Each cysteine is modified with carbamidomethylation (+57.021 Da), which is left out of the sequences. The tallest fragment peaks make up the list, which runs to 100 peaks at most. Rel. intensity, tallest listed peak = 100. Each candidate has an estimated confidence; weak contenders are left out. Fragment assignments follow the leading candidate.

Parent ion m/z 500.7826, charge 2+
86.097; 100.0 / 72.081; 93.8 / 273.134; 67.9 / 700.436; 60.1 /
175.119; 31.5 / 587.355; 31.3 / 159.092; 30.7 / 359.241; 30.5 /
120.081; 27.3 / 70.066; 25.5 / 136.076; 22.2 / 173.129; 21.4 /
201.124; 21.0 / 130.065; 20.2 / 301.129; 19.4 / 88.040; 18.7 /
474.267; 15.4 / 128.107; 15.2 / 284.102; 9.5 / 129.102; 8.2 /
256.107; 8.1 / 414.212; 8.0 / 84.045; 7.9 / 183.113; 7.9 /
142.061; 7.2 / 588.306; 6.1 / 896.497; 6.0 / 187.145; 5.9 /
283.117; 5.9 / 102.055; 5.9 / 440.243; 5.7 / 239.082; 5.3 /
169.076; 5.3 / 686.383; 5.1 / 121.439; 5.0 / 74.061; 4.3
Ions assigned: 86.097 immonium L/I, 88.040 immonium D, 159.092 immonium W, 175.119 y1, 273.134 a2, 283.117 b2-H2O, 284.102 b2-NH3, 301.129 b2, 359.241 y3, 414.212 b3, 474.267 y4, 587.355 y5, 700.436 y6
Possible peptides:
* NWLIDIAR - secure
PTMs: none
Calculated monoisotopic mass: 999.5502 Da
Mass error: +0.5 ppm
Share of listed intensity explained: 56%
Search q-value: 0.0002
Measured neutral mass: 999.551 Da

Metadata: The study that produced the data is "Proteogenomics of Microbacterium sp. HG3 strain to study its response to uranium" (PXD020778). The sample material stems from Microbacterium sp. The sample: strain: HG3. The peptides result from digestion with trypsin. Instrument: Q Exactive HF.